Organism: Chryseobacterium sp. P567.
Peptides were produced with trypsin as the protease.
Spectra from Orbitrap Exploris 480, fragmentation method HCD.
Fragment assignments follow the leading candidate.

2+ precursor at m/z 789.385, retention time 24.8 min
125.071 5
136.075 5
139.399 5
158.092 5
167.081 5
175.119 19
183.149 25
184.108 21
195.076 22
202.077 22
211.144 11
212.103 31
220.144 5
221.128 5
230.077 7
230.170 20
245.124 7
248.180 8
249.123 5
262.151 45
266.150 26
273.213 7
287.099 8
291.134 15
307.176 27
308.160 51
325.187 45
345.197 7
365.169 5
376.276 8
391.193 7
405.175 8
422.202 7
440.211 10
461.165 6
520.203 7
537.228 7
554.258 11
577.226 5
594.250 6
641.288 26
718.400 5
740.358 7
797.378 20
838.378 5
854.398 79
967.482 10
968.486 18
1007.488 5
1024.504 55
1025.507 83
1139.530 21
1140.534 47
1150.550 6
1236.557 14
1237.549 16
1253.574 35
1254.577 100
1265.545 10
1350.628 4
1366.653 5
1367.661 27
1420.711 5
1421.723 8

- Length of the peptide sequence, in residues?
  15 residues long.

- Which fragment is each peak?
  136.075 imm. Y, 158.092 y1-NH3, 175.119 y1, 183.149 int. PL-CO, 184.108 a2, 195.076 b2-NH3, 211.144 int. PL, 212.103 b2, 230.077 int. ND, 245.124 y2-NH3, 262.151 y2, 287.099 int. NDG, 307.176 b3-H2O, 308.160 b3-NH3, 325.187 b3, 391.193 y3, 422.202 b4-NH3, 440.211 int. PLND, 537.228 b5-NH3, 554.258 b5, 594.250 b6-NH3, 641.288 y5, 740.358 y6, 797.378 y7, 854.398 y8, 967.482 y9, 1024.504 b11, 1139.530 y11, 1236.557 y12-NH3, 1253.574 y12, 1366.653 y13

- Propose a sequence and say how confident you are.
  NPLNDGLGGVSYESR (confidence 90%)